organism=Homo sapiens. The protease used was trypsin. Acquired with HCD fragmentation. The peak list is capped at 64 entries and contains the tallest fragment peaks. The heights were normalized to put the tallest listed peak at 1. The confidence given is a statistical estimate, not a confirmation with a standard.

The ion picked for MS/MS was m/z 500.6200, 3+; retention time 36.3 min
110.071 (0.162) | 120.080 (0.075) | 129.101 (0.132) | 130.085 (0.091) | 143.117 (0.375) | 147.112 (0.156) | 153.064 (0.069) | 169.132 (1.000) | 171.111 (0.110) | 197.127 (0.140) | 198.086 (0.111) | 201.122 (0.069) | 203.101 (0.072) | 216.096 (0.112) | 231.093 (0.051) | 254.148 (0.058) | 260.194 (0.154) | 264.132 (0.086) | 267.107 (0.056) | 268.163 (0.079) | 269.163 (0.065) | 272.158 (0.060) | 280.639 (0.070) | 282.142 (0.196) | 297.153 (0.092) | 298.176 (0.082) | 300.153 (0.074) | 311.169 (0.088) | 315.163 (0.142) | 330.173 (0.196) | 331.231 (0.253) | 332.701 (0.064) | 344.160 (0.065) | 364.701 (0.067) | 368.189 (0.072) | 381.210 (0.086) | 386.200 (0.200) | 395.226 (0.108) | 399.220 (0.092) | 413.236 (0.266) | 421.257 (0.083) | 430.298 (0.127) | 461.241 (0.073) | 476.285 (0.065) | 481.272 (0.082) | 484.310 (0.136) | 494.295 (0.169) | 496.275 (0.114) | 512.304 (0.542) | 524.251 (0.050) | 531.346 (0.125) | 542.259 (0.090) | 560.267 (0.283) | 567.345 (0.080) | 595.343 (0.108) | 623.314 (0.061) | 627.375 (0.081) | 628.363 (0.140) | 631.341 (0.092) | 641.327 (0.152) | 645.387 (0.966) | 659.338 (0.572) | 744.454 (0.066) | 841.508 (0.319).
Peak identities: 147.112 (y1 +K) | 260.194 (y2 +L) | 331.231 (y3 +A) | 430.298 (y4 +V) | 531.346 (y5 +T) | 645.387 (y6 +N) | 744.454 (y7 +V) | 841.508 (y8 +P) | 421.257 (y8²⁺) | 197.127 (b2 +VP) | 298.176 (b3 +T) | 399.220 (b4 +T) | 512.304 (b5 +L) | 659.338 (b6 +M[Oxidation]) | 129.101 (y1-H2O) | 130.085 (y1-NH3) | 627.375 (y6-H2O) | 628.363 (y6-NH3) | 381.210 (b4-H2O) | 494.295 (b5-H2O) | 595.343 (b6-CH4SO) | 641.327 (b6-H2O) | 169.132 (a2) | 484.310 (a5) | 631.341 (a6) | 143.117 (int(VA-CO)) | 171.111 (int(VA)) | 198.086 (int(NT-H2O)) | 201.122 (int(TV)) | 203.101 (int(TT)) | 216.096 (int(NT)) | 254.148 (int(TVA-H2O)) | 272.158 (int(TVA)) | 282.142 (int(PTT-H2O)) | 297.153 (int(VNT-H2O)) | 300.153 (int(PTT)) | 311.169 (int(PVN)) | 315.163 (int(VNT)) | 344.160 (int(M[Oxidation]PV)) | 386.200 (int(NTVA)) | 413.236 (int(PTTL)) | 560.267 (int(PTTLM[Oxidation]))
Putative peptide: VPTTLM[Oxidation]PVNTVALK (prob. 98%)
Formula: C67H118N16O20S
Monoisotopic mass: 1498.8429 Da
Precursor error: -3.2 ppm
Intensity explained: 82%
Bonds covered: 12 of 13
Protein: Mitochondrial antiviral-signaling protein (MAVS, Q7Z434)
Measured neutral mass: 1498.838 Da